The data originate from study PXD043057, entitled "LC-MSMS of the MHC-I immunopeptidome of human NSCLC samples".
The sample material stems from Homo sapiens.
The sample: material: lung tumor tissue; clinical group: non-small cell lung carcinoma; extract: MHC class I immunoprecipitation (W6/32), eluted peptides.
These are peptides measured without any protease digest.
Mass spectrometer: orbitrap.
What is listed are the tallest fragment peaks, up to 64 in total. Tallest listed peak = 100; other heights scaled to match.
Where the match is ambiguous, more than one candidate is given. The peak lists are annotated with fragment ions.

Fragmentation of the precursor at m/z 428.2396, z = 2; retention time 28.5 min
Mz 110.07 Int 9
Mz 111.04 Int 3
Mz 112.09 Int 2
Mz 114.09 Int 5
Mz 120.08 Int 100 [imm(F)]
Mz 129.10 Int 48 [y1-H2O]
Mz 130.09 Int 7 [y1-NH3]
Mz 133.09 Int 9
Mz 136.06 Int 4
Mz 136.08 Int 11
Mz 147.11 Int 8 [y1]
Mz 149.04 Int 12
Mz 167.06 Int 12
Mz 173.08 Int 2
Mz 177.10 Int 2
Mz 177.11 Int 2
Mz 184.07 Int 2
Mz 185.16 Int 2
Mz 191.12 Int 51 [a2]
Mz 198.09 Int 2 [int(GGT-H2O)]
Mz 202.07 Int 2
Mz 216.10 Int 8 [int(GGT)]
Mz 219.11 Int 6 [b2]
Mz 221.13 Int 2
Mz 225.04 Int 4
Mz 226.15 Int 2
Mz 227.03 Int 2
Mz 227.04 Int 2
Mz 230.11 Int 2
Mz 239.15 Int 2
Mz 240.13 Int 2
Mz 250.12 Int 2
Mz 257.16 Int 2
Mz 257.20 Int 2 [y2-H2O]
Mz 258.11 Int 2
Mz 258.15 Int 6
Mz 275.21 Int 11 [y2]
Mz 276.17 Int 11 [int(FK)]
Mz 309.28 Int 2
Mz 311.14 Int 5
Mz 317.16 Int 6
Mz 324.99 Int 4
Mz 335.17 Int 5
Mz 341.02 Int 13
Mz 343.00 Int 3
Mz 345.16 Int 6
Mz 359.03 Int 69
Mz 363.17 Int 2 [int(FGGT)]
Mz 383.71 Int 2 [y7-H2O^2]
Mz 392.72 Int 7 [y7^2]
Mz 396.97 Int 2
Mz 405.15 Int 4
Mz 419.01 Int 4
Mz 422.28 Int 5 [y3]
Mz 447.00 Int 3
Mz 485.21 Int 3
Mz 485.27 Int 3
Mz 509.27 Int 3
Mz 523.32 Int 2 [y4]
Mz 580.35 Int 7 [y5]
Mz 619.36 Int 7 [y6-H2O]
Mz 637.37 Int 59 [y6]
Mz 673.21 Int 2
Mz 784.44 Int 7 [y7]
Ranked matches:
1. AFGGTFKK (confidence 0.99)
Modified residues: none | Molecular formula: C41H62N10O10 | Mass error: -0.5 ppm | Bonds covered: 7 of 7 | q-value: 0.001 | Taxon: Homo sapiens | Neutral mass: 854.465 Da | Order taken from the database: none